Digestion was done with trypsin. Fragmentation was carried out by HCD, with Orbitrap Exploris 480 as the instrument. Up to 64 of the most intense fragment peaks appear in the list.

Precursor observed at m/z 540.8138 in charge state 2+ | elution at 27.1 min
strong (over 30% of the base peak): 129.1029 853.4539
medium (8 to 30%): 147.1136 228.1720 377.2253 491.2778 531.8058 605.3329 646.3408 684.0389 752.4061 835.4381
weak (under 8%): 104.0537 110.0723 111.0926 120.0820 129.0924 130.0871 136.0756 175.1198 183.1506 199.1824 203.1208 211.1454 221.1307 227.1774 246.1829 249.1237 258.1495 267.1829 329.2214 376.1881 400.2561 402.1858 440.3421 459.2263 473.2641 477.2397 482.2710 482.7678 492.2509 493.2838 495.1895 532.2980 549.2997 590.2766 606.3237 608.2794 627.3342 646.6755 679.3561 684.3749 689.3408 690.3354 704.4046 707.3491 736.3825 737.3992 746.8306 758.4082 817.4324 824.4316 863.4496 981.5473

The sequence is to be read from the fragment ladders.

A neutral mass of 1079.613 Da follows from the precursor at m/z 540.8138 with charge 2+.

We read the y series from the C-terminus, starting from water plus a proton (19.018):
y1 147.1136: +128.0958 = K
y2 246.1829: +99.0693 = V
y3 377.2253: +131.0424 = M
y4 492.2509: +115.0256 = D
y5 605.3329: +113.0820 = L/I
y6 752.4061: +147.0732 = F
y7 853.4539: +101.0478 = T
y8 981.5473: +128.0934 = K
How far from the last y ion to MH+? 99.07 = V

From a start of one proton (1.007), the b ions read from the N-terminal end:
b2 228.1720: +227.1647 = a gap, perhaps K + V
b3 329.2214: +101.0494 = T
b? 704.4046: +375.1832 = a gap of unknown composition
b? 835.4381: +131.0335 = M
Interval from the last b ion to the full peptide (MH+ less H2O): 227.17 = a gap, perhaps K + V

The matched peptide reads VKTFLDMVK and has a calculated mass of 1079.605 Da. Telling L from I takes more than these masses.

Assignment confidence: confident
Peak assignments: imm M 104.05, imm F 120.08, y1-H2O 129.10, y1-NH3 130.09, y1 147.11, b2-NH3 211.15, internal TF-CO 221.13, b2 228.17, y2 246.18, internal TF 249.12, b3 329.22, internal FLD 376.19, y3 377.23, internal LDMV 459.23, internal TFLD 477.24, y8-H2O 2+ 482.27, y8-NH3 2+ 482.77, y8 2+ 491.28, y4 492.25, precursor-H2O 2+ 531.81, precursor-NH3 2+ 532.30, y5 605.33, b6 704.40, y6 752.41, b7-H2O 817.43, b7 835.44, y7 853.45, y8 981.55